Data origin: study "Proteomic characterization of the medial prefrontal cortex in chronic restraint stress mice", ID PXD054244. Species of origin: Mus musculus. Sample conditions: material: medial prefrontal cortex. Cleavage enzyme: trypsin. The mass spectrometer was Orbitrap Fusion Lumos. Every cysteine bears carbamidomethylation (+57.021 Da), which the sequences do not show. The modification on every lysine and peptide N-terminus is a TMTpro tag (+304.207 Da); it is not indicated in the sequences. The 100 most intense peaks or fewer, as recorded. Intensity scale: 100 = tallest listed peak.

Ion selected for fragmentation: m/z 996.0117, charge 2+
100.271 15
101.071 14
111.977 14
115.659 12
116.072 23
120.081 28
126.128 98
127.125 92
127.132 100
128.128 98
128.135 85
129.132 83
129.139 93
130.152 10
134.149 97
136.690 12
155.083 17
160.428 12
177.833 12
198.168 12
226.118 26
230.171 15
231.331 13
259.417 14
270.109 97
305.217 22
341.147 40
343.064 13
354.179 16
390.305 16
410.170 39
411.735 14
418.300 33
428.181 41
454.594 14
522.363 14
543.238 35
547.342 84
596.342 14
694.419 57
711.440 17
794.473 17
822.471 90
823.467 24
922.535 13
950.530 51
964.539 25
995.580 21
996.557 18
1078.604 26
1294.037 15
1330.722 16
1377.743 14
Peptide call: LEFQQQLGEAPGDASP (near certain)
Chemical formula: C81[13C]7H136N20[15N]2O30
Monoisotopic mass: 1989.9968 Da
Precursor mass error: +6.0 ppm
Share of listed intensity explained: 80%
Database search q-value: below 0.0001
Protein match: Bublin coiled-coil protein (Bbln, P58686)
Protein positions: 68-83
Observed mass: 1990.009 Da
Stretches of unproven order: L7-E9, P11-S15
Marked peaks: 127.132 is reporter ion | 128.128 is reporter ion | 126.128 is reporter ion | 134.149 is reporter ion | 270.109 is int(PGD) | 129.139 is reporter ion | 127.125 is reporter ion | 822.471 is b4 | 128.135 is reporter ion | 547.342 is b2 | 129.132 is reporter ion | 694.419 is b3 | 950.530 is b5 | 428.181 is y5-H2O | 341.147 is int(APGD) | 543.238 is y6 | 418.300 is b1 | 120.081 is imm. F | 1078.604 is b6 | 226.118 is int(APG) | 823.467 is b4 isotope | 116.072 is y1 | 305.217 is whole tag | 155.083 is int(PG) | 794.473 is a4 | 390.305 is a1 | 1377.743 is b9 | 101.071 is imm. Q | 922.535 is a5